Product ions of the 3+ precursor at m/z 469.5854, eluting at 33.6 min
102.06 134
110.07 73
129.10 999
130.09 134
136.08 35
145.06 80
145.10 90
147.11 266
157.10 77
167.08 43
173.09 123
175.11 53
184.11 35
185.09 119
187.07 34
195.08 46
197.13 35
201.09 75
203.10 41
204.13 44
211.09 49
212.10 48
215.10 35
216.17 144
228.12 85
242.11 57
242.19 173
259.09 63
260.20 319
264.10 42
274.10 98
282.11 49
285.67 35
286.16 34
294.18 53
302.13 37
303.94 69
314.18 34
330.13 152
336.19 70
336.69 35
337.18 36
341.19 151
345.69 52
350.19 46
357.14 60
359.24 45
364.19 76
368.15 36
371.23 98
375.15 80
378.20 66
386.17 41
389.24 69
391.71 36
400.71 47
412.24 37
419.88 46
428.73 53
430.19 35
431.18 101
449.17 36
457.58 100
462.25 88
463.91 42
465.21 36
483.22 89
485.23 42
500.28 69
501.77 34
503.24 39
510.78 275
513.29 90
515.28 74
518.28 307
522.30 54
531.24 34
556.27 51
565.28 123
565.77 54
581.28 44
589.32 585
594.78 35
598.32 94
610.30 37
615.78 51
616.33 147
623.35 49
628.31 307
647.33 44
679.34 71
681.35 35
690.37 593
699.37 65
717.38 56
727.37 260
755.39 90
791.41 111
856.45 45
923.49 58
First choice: LKSGETTTAEEIK, very strong
Molecular formula: C59H103N15O24
Theoretical neutral mass: 1405.7300 Da
Explained intensity: 52%
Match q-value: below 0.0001
Organism: Mus musculus
Neutral mass: 1405.734 Da
Residues the ladder does not order: S3-E5
Fragment assignments:
- 129.10: y_1-H2O
- 690.37: y_6
- 589.32: y_5
- 260.20: y_2
- 518.28: y_4
- 147.11: y_1
- 242.19: b_2
- 330.13: int. AEE
- 616.33: b_6
- 102.06: immonium E
- 130.09: y_1-NH3
- 565.28: b_11-H2O^2
- 791.41: y_7
- 431.18: int. TAEE
- 371.23: y_3-H2O
- 274.10: int. SGE
- 598.32: b_6-H2O
- 375.15: int. SGET
- 515.28: b_5
- 500.28: y_4-H2O
- 389.24: y_3
- 699.37: b_7-H2O
- 717.38: b_7
- 345.69: y_6^2
- 400.71: b_8-H2O^2
- 350.19: b_7-H2O^2
- 647.33: y_12^2
- 302.13: int. TAE
- 336.69: y_6-H2O^2
- 286.16: y_5-H2O^2

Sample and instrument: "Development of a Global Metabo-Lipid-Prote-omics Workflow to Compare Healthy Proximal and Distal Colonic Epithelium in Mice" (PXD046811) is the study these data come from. organism=Mus musculus. The sample: genotype: wild type; health: healthy. Proteolysis: trypsin. The instrument was Q Exactive HF-X, and the fragmentation method was HCD.